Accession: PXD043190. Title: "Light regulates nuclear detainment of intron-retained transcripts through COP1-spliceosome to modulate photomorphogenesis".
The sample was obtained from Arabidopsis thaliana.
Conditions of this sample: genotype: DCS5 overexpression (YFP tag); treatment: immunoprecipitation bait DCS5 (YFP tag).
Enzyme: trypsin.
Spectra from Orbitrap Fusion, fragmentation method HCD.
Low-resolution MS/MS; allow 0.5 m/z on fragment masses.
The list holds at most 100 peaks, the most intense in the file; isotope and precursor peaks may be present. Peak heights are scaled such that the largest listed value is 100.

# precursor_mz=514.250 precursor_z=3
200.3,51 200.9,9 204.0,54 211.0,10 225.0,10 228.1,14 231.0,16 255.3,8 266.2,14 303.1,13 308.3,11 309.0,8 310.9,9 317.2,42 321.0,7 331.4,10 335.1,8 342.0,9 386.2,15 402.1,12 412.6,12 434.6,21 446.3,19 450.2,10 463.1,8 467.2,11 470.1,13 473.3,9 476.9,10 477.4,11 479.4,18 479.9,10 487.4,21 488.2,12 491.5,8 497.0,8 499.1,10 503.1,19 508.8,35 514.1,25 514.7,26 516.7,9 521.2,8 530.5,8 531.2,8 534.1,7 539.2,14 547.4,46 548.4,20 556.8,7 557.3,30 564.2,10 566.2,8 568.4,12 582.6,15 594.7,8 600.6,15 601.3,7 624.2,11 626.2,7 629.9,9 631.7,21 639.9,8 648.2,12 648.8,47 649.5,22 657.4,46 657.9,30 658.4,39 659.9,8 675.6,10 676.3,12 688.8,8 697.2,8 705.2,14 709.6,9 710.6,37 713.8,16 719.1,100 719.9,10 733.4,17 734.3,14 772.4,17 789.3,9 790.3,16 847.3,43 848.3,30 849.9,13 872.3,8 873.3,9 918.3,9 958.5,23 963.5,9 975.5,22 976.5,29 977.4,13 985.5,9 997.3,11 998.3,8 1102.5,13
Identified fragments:
| m/z | ion |
|---|---|
| 204.0 | y(2) |
| 317.2 | y(3) |
| 446.3 | y(4) |
| 547.4 | y(5) |
| 676.3 | y(6) |
| 733.4 | y(7) |
| 790.3 | y(8) |
| 847.3 | y(9) |
| 975.5 | y(10) |
| 556.8 | y(11)++ |
| 657.4 | y(13)++ |
| 713.8 | y(14)++ |
| 228.1 | b(2) |
| 342.0 | b(3) |
| 566.2 | b(5) |
| 688.8 | b(14)-H2O++ |
| 200.3 | a(2) |
| 848.3 | y(9) isotope |
Best match: NLNSHQGGGETEIGK
Confidence: high
Close rivals: none close
Mods: none | Formula: C62H101N21O25